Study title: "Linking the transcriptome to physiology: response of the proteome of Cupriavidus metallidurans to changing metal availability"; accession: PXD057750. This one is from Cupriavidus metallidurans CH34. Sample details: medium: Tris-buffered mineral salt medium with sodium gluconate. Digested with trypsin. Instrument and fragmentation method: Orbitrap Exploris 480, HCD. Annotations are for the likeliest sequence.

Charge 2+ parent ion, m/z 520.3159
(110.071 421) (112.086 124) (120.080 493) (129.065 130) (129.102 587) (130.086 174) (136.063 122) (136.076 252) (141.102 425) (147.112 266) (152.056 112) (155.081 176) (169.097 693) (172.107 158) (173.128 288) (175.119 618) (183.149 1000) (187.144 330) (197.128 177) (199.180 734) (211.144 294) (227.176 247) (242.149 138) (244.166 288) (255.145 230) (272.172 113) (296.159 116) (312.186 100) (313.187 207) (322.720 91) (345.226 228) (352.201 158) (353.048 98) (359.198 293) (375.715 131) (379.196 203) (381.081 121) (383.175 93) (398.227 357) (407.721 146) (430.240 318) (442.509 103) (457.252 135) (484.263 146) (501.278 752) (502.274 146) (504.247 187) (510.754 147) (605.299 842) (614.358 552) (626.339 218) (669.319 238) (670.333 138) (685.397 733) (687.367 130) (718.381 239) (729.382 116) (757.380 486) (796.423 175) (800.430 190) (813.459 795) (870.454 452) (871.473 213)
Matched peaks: 175.119 is y1; 272.172 is y2; 359.198 is y3; 430.240 is y4; 501.278 is y5; 614.358 is y6; 685.397 is y7; 813.459 is y8; 227.176 is b2; 255.145 is y2-NH3; 796.423 is y8-NH3; 398.227 is y8-H2O²⁺; 199.180 is a2; 313.187 is internal LQA; 112.086 is immonium R-NH3
Leading candidate: LLQALAASPR (very strong)
Modifications: none | Formula: C46H82N14O13 | Monoisotopic mass: 1038.6186 Da | Error: -1.3 ppm | Intensity explained: 34% | From protein: Transcriptional regulator, IclR-family (Rmet_0082, Q1LSA8) | Position in protein: 31-40 | Organism: Cupriavidus metallidurans | Order not fixed by the main ion series: none